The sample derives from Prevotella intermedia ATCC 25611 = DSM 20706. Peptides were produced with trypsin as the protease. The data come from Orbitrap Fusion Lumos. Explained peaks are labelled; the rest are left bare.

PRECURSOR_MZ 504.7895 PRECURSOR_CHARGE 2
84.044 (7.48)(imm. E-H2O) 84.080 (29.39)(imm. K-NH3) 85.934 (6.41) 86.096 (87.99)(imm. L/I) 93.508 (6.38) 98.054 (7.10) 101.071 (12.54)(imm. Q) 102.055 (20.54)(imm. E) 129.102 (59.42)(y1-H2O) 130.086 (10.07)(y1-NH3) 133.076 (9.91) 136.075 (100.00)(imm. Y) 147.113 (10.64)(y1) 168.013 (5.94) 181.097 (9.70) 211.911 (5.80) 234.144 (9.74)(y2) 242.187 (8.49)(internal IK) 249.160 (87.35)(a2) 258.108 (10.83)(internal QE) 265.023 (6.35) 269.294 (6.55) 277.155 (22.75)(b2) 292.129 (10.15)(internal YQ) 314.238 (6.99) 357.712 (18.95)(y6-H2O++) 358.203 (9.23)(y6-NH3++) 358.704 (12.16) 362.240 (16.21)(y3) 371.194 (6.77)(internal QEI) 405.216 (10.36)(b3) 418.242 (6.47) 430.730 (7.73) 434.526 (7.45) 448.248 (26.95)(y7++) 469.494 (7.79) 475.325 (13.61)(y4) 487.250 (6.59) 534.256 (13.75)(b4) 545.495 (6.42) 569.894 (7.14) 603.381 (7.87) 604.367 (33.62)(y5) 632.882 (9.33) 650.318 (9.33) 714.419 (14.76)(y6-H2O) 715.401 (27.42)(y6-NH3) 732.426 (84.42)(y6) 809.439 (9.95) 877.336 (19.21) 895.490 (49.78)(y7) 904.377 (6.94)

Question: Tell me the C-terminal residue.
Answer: It is lysine (K).

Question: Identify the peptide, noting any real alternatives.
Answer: IYQEIKSK
Probability: 99%
Next best: n/a

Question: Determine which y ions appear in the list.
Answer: y1, y2, y3, y4, y5, y6 and y7.

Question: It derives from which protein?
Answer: Ancillary SecYEG translocon subunit/Cell division coordinator CpoB TPR domain-containing protein (CTI18_12565, A0A2A6EKK3), residues 198 to 205; the same sequence is also encoded elsewhere (other genes: 8).

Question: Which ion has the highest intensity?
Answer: Ion: imm. Y. m/z: 136.075. Corresponds to the immonium ion of tyrosine.

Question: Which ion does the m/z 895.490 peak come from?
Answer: m/z 895.490 = y7; the last 7 residues (YQEIKSK), charge 1+.